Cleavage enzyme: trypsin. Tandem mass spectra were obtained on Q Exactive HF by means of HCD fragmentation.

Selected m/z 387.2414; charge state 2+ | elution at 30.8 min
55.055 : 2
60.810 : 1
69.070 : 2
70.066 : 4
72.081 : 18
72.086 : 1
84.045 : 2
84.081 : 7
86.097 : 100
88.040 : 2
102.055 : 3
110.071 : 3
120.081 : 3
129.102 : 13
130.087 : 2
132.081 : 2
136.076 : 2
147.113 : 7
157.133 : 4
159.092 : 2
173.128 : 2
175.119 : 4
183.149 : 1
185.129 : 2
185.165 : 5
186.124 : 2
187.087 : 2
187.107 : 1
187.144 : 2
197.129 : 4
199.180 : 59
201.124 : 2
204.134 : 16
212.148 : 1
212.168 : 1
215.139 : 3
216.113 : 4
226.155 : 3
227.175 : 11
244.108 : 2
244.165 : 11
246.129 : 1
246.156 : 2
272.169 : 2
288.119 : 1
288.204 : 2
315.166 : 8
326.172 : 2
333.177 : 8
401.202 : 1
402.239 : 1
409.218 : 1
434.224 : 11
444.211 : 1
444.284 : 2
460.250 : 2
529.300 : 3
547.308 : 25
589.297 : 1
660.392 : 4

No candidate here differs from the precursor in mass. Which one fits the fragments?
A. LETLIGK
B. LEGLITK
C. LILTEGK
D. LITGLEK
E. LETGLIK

LILTEGK, labeled C.

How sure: 99%
Labelled peaks:
y1+ +K: 147.11
y2+ +G: 204.13
y3+ +E: 333.18
y4+ +T: 434.22
y5+ +L: 547.31
y6+ +I: 660.39
b2+ +LI: 227.18
y1-H2O+: 129.10
y1-NH3+: 130.09
y2-H2O+: 186.12
y2-NH3+: 187.11
y3-H2O+: 315.17
y5-H2O+: 529.30
a2+: 199.18
int LT-CO: 187.14
int LT-H2O: 197.13
int LT: 215.14
int TEG: 288.12
int LTEG: 401.20
imm E-H2O: 84.05
imm K-NH3: 84.08
imm L/I: 86.10
imm E: 102.06